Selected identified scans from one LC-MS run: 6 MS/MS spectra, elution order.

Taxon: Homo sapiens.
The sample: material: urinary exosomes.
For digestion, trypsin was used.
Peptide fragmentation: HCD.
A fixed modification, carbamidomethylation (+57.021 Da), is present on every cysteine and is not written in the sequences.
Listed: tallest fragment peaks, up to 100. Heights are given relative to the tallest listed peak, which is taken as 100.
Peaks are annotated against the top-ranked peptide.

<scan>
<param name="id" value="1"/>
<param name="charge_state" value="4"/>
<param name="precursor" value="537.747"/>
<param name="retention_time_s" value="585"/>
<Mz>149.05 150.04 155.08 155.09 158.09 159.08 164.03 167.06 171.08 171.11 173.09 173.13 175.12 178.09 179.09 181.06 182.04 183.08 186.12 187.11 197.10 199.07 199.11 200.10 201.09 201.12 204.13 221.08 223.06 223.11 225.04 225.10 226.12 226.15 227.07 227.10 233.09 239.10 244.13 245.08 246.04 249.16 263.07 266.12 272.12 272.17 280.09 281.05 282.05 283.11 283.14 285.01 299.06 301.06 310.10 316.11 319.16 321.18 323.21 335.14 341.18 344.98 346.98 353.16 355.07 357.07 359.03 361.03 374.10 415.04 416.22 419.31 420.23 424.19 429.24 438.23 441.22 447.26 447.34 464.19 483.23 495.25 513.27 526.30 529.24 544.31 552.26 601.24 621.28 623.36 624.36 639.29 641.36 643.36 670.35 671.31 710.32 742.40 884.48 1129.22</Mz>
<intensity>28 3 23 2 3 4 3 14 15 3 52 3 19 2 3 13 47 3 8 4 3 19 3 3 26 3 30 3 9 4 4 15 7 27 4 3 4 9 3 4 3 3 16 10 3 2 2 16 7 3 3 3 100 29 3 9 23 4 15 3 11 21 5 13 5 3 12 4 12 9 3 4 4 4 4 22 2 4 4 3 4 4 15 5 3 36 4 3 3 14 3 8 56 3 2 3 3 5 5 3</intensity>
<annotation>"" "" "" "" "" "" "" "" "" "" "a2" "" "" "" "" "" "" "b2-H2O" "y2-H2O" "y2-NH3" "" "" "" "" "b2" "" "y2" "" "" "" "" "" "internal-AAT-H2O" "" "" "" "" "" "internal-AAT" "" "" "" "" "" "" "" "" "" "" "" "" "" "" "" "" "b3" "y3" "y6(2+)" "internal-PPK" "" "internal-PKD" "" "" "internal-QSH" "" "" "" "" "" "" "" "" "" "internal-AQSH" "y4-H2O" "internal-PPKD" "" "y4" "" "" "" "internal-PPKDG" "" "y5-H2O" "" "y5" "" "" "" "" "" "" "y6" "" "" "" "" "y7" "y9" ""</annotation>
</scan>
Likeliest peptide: AEDM(+15.99)YSAQSHQAATPPKDGK
Confidence in the match: 90%
Other candidates: none
Explained intensity: 35%; Bonds covered: 9 of 19; Residues the ladder does not order: A1-E2, M4-Q11, G19-K20

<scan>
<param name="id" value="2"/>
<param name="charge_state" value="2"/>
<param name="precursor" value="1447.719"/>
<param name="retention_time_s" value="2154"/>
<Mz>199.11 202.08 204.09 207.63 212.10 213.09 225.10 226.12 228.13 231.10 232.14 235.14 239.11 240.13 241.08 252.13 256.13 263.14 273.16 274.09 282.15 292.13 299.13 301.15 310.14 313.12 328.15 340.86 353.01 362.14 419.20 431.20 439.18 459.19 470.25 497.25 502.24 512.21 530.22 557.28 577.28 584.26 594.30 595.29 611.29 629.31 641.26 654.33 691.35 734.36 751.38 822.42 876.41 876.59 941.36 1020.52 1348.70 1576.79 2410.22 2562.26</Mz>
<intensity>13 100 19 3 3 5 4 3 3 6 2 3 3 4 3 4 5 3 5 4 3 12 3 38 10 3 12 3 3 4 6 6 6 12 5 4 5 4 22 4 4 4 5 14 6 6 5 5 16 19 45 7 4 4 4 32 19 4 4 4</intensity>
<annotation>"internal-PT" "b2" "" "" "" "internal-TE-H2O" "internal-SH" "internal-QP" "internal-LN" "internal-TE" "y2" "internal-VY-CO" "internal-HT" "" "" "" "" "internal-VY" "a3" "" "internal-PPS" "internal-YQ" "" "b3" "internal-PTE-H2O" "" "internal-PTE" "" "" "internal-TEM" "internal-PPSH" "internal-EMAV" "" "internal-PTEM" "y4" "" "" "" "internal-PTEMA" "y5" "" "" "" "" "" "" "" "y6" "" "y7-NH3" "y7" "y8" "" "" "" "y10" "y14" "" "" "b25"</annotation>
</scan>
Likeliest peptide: SNVYQPTEMAVVLNGGTIPTAPPSHTGR
Confidence in the match: 90%
Other candidates: none
Explained intensity: 73%; Bonds covered: 11 of 27; Residues the ladder does not order: S1-N2, Y4-N14, G15-I18, P19-T20, G27-R28

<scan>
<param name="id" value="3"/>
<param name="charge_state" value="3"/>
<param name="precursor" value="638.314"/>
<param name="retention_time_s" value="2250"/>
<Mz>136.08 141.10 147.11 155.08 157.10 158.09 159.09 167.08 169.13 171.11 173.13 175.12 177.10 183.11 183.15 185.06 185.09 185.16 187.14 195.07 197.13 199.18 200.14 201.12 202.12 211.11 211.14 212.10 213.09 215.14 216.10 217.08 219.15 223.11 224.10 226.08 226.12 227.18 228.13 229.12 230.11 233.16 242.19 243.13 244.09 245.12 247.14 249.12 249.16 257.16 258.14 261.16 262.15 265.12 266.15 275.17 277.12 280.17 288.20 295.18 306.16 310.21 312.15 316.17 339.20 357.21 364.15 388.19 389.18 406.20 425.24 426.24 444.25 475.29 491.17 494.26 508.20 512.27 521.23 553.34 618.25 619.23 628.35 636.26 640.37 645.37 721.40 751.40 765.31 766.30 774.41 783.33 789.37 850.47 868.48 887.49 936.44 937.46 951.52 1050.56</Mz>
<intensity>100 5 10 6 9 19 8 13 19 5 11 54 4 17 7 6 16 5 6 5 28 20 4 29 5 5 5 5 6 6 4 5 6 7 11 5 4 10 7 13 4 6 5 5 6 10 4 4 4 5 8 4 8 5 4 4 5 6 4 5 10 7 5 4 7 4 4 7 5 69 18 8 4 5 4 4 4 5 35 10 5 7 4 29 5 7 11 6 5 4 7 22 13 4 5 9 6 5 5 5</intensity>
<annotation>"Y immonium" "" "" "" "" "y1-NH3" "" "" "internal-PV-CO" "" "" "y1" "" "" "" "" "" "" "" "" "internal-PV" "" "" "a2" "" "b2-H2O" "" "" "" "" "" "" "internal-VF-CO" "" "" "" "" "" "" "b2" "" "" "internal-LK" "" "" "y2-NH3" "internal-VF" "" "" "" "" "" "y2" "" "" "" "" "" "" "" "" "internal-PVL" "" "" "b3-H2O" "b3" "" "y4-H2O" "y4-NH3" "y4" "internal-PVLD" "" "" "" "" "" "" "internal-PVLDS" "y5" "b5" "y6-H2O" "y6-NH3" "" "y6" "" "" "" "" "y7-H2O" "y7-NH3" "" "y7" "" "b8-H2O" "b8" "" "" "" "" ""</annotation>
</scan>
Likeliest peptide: DLKPVLDSYVFN(+0.98)DGSSR
Confidence in the match: 99%
Other candidates: none
Explained intensity: 55%; Bonds covered: 10 of 16; Residues the ladder does not order: D1-L2, P4-V5, L6-S8, Y9-V10, G14-S15

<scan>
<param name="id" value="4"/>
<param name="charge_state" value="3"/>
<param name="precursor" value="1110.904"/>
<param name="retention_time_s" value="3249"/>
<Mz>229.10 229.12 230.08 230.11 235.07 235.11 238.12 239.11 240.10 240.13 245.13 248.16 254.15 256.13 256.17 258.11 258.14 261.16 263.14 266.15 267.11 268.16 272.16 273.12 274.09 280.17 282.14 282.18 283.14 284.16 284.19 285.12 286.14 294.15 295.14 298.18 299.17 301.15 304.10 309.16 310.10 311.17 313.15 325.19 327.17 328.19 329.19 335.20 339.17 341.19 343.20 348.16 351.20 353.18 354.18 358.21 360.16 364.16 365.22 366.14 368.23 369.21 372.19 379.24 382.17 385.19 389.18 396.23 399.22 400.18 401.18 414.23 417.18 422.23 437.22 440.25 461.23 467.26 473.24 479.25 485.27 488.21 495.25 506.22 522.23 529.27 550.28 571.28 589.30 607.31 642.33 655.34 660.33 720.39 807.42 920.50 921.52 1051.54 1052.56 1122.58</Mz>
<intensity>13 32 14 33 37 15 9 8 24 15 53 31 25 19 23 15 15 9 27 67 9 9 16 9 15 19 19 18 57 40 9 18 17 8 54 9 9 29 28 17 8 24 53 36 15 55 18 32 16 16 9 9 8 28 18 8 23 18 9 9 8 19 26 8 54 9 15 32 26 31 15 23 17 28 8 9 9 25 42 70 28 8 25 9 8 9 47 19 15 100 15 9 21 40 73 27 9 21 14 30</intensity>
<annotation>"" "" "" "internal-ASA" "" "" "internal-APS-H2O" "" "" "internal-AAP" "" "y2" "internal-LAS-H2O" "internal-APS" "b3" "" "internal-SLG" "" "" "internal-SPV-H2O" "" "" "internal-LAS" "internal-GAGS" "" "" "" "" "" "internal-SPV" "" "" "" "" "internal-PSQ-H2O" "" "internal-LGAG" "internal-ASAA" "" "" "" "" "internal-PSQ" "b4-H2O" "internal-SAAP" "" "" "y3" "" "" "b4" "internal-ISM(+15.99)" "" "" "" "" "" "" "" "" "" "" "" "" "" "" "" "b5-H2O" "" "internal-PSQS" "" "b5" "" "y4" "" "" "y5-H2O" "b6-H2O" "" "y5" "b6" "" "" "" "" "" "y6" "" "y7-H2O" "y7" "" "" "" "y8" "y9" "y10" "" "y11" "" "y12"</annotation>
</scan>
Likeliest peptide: ALASAAPSQSIFFSPVSISM(+15.99)SLAMLSLGAGSSTK
Confidence in the match: 90%
Other candidates: none
Explained intensity: 50%; Bonds covered: 15 of 33; Residues the ladder does not order: A1-A3, P7-L22, T33-K34

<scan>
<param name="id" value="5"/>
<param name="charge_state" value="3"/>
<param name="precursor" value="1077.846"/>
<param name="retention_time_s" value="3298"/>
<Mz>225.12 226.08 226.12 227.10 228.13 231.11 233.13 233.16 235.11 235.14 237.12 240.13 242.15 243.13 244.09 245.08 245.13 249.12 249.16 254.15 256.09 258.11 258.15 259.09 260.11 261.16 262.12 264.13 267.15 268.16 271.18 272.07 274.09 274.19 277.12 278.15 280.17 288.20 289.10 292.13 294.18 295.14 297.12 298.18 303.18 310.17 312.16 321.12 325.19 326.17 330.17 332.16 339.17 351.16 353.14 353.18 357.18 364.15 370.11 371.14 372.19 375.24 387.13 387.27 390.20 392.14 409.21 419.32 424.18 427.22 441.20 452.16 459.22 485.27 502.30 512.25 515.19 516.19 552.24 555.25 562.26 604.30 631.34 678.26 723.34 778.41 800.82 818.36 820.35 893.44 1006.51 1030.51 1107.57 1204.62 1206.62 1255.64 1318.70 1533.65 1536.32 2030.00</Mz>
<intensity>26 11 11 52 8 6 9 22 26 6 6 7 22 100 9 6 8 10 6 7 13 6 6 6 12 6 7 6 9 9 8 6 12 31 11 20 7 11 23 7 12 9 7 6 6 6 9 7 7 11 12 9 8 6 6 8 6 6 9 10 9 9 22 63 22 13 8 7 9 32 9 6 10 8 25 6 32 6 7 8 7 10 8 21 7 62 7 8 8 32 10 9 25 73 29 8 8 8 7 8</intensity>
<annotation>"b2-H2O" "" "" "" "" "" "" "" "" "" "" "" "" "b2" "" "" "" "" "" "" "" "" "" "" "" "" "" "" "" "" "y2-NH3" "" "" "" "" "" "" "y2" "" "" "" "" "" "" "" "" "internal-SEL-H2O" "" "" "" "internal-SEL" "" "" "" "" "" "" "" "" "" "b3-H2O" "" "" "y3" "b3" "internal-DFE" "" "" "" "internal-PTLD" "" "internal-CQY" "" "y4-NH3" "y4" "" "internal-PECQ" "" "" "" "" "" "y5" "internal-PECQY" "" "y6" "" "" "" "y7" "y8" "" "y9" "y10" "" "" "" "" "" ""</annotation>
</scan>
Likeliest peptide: ELFFPECQYWGSELQLPTLDFEDVLR
Confidence in the match: 90%
Other candidates: none
Explained intensity: 43%; Bonds covered: 11 of 25; Residues the ladder does not order: E1-L2, F4-L16, L25-R26

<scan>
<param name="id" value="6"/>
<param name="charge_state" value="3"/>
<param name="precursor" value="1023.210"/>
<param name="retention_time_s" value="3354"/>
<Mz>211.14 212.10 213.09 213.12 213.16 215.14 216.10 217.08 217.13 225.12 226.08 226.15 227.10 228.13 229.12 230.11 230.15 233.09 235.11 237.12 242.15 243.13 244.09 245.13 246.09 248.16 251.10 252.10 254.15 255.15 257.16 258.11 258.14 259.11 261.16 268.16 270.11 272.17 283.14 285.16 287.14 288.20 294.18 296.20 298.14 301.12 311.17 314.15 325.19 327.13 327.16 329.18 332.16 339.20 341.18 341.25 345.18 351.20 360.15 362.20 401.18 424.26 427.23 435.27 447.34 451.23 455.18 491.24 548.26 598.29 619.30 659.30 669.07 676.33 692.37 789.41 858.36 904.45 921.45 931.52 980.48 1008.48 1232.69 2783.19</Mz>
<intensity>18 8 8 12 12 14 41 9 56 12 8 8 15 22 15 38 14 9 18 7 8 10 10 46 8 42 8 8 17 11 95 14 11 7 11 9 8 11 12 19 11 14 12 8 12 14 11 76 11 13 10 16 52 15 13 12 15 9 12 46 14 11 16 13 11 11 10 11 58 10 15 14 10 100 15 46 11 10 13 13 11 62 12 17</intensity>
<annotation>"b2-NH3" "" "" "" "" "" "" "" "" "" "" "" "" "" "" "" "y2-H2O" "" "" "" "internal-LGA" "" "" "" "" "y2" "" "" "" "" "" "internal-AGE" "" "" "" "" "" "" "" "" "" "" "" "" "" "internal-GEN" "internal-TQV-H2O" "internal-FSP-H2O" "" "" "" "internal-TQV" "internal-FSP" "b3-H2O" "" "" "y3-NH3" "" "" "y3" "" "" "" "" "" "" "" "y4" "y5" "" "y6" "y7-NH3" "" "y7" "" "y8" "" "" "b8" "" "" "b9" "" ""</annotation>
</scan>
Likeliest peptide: KVETNMAFSPFSIASLLTQVLLGAGENTK at M+1
Confidence in the match: 90%
Other candidates: none
Explained intensity: 41%; Bonds covered: 9 of 28; Residues the ladder does not order: K1-F8, P10-L21, T28-K29